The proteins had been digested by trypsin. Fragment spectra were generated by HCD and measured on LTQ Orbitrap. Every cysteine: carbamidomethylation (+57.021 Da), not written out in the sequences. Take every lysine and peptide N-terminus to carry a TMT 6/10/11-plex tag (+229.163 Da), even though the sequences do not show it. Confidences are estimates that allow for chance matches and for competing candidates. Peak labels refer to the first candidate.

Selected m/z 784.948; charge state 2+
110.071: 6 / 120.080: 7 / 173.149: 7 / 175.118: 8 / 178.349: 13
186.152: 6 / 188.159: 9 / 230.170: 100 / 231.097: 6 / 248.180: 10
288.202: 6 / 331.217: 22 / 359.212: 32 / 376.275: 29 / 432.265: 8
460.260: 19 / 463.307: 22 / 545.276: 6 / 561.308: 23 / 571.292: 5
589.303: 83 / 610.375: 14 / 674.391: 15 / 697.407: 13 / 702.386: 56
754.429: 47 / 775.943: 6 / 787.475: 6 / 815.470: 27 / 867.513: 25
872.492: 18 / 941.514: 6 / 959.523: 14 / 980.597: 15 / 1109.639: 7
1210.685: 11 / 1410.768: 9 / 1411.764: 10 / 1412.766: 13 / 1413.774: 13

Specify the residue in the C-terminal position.
It is lysine (K).

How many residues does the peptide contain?
10 residues.

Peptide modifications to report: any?
No modifications to list.

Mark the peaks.
y1 = 376.275, y2 = 463.307, y3 = 610.375, y4 = 697.407, y5 = 754.429, y6 = 867.513, y7 = 980.597, y8 = 1109.639, y9 = 1210.685, b1 = 359.212, b2 = 460.260, b3 = 589.303, b4 = 702.386, b5 = 815.470, b6 = 872.492, b7 = 959.523, b3-H2O = 571.292, b7-H2O = 941.514, a1 = 331.217, a2 = 432.265, a3 = 561.308, a4 = 674.391, a5 = 787.475, p-H2O++ = 775.943, int(TE) = 231.097, F immonium = 120.080, cleaved tag = 230.170

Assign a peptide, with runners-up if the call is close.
{"ETELLGSFSK": "confident"}